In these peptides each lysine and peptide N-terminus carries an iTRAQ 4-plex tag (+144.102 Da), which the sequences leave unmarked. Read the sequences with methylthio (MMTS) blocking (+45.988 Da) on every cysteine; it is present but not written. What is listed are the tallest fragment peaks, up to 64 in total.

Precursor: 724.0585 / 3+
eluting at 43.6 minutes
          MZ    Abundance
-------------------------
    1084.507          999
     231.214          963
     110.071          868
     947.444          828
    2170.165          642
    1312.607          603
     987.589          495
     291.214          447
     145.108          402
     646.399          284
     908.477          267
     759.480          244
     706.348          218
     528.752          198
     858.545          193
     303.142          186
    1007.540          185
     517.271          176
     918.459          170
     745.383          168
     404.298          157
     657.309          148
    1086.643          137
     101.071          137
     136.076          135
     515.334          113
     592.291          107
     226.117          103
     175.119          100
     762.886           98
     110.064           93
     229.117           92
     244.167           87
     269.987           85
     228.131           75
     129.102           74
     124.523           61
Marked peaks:
y1 +K: 291.21
y2 +I: 404.30
y4 +NQ: 646.40
y5 +I: 759.48
y6 +V: 858.55
y7 +E: 987.59
y8 +V: 1086.64
b4: 517.27
b6 +ID: 745.38
b8 +SD: 947.44
b9 +H: 1084.51
b10²⁺ +V: 592.29
b11 +E: 1312.61
b12²⁺ +V: 706.35
b13²⁺ +I: 762.89
y3-NH3: 515.33
p: 2170.17
internal DI: 229.12
immonium Q: 101.07
immonium H: 110.07
tag ion: 145.11
Putative peptide: LGSDIDSDHVEVINQIK, near certain, 99%
Precursor error: +0.7 ppm
Intensity explained: 72%
Bonds covered: 10 of 16
Neutral mass: 2169.154 Da
Residues the ladder does not order: L1-D4, I5-D6, S7-D8, N14-Q15

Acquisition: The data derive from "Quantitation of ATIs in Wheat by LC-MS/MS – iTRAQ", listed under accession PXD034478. Organisms in this study: Triticum aestivum and Triticum turgidum subsp. durum. Experimental condition: material: wholemeal flour (grain); extract: total extractable protein (50% 1-propanol, Tris-HCl, DTT), tryptic peptides; itraq mix: control cultivar (114, 116) and ATI-silenced line (115, 117). Proteins were digested with trypsin. Instrument = Q Exactive HF.